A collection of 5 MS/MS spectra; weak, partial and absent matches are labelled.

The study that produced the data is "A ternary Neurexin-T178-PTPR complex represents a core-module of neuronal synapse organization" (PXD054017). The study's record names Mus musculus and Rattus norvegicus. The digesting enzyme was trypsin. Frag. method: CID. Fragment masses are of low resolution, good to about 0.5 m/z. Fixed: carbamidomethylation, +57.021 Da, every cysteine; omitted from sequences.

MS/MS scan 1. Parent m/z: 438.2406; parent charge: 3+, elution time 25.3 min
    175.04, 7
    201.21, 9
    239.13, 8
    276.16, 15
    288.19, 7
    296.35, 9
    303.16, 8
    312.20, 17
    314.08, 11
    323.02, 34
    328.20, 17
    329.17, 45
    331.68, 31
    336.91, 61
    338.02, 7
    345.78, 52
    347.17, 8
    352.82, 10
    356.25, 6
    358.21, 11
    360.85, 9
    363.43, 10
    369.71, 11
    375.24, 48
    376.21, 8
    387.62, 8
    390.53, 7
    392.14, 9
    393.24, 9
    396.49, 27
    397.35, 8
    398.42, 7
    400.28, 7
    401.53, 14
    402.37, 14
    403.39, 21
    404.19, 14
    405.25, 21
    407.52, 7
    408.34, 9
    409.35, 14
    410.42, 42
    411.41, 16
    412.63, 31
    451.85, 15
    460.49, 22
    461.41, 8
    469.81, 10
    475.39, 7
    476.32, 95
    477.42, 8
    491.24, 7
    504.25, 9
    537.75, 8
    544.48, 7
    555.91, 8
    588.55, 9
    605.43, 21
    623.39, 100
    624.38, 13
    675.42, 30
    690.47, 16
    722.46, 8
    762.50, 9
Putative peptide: no peptide assigned

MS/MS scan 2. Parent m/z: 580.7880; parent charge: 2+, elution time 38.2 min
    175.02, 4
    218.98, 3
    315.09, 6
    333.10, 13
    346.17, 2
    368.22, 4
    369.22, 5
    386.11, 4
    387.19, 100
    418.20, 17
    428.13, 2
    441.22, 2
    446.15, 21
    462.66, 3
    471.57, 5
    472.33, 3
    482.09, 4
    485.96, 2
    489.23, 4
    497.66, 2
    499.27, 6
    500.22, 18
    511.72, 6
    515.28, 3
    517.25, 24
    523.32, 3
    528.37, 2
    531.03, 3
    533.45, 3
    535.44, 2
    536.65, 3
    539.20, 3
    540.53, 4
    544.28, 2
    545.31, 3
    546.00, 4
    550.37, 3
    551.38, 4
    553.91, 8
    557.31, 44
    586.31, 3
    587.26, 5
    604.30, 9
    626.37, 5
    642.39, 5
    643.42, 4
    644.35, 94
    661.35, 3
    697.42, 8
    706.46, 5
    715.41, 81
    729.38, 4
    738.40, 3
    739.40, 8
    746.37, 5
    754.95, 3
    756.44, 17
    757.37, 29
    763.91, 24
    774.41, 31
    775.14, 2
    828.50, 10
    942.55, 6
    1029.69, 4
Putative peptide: unknown

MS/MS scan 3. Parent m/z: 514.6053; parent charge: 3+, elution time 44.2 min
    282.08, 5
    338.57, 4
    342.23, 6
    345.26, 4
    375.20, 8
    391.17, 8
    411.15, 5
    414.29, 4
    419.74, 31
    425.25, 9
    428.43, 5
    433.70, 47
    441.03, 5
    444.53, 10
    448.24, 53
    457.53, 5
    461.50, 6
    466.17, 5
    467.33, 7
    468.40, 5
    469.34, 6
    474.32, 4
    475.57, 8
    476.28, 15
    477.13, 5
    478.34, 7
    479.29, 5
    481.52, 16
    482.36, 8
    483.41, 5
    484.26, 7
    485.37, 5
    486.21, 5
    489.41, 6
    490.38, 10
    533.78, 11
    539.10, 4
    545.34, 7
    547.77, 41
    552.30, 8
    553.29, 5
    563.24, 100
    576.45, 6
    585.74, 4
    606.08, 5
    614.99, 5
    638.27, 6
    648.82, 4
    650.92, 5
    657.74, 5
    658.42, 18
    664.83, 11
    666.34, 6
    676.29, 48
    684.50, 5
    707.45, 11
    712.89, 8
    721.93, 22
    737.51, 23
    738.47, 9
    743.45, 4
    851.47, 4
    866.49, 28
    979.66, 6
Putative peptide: D(-h2o)INVKWKIDGSER (prob. 0.75)
Fragment annotation:
391.17 → y3
433.70 → b7^2
444.53 → y11^3
448.24 → y4
481.52 → b8-18^2
490.38 → b8^2
547.77 → b9^2
552.30 → b5
563.24 → y5
576.45 → b10^2
666.34 → y11^2
676.29 → y6
684.50 → b12^2
866.49 → b7
979.66 → b8

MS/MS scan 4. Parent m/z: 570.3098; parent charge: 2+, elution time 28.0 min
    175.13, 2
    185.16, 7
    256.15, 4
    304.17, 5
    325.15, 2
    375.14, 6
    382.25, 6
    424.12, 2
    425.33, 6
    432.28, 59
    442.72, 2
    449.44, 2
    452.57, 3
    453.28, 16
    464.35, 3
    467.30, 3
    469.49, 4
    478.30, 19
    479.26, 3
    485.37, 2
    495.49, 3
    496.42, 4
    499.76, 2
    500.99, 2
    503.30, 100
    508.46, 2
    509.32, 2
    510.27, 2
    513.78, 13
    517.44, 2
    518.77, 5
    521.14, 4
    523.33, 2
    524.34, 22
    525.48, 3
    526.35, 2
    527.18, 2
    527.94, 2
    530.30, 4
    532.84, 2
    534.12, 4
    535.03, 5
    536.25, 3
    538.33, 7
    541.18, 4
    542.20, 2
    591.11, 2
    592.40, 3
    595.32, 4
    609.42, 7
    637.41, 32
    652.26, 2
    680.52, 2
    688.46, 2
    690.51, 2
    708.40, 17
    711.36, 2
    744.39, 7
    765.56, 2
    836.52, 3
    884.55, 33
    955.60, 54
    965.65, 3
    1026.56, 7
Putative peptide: LAAD(-h2o)VGKAGAER (prob. 0.45)
Fragment annotation:
175.13 → y1
185.16 → b2
256.15 → b3
304.17 → y2
375.14 → y3
432.28 → y4
478.30 → y10^2
503.30 → y5
509.32 → b6
513.78 → y11^2
609.42 → a7
637.41 → b7
688.46 → y7
708.40 → b8
836.52 → b10
884.55 → y9
955.60 → y10
965.65 → b11
1026.56 → y11

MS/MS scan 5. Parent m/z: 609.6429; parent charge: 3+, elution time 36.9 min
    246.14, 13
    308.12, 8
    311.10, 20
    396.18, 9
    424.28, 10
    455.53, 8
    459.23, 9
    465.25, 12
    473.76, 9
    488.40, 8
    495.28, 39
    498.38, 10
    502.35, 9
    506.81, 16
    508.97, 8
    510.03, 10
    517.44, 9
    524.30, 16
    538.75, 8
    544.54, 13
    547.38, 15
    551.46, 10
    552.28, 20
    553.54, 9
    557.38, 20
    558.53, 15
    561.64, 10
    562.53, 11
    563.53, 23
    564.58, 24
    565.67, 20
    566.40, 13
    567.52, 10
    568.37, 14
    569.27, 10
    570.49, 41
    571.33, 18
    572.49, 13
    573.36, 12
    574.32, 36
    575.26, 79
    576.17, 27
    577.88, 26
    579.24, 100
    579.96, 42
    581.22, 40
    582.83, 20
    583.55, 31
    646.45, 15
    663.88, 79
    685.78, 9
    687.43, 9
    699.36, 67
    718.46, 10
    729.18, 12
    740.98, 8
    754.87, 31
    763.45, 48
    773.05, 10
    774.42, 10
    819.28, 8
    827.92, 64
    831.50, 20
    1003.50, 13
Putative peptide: TAEQALPLGN(deam)GKAAEEAR (prob. 0.98)
Fragment annotation:
246.14 → y2
308.12 → b6^2
473.76 → y9^2
502.35 → y10^2
575.26 → y5
576.17 → y5 isotope
646.45 → y6
663.88 → y13^2
699.36 → y14^2
763.45 → y15^2
774.42 → y7
827.92 → y16^2
831.50 → y8
1003.50 → y10